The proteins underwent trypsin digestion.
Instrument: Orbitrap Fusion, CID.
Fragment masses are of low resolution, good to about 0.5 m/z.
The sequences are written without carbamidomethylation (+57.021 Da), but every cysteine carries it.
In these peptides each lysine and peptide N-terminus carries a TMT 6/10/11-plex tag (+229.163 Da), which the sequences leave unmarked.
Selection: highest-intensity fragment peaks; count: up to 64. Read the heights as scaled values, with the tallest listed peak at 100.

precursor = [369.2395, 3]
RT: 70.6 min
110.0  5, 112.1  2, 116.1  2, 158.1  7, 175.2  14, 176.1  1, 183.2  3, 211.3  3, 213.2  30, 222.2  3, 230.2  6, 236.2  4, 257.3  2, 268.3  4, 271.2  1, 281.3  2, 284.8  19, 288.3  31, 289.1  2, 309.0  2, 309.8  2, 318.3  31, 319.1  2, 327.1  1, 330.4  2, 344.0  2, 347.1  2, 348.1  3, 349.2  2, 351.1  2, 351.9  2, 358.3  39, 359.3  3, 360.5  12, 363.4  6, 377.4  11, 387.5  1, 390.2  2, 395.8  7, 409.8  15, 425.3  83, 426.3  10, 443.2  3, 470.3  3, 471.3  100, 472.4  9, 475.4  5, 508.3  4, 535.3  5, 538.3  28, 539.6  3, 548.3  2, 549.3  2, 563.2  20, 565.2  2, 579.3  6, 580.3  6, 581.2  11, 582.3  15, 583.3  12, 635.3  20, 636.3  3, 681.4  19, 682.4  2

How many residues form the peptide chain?
The peptide is 7 residues long.

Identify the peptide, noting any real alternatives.
QLPLHLR
Confidence: 99%
Alternatives: none

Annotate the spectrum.
b2 = 471.3, y3 = 425.3, b1 = 358.3, y2 = 288.3, y5²⁺ = 318.3, y3²⁺ = 213.2, y4 = 538.3, y5 = 635.3, b3²⁺ = 284.8, b4 = 681.4, b5²⁺ = 409.8, y1 = 175.2, y3 isotope = 426.3, b2 isotope = 472.4, y1-NH3 = 158.1, immonium H = 110.0, y5 isotope = 636.3, b1 isotope = 359.3, a2 = 443.2, b4 isotope = 682.4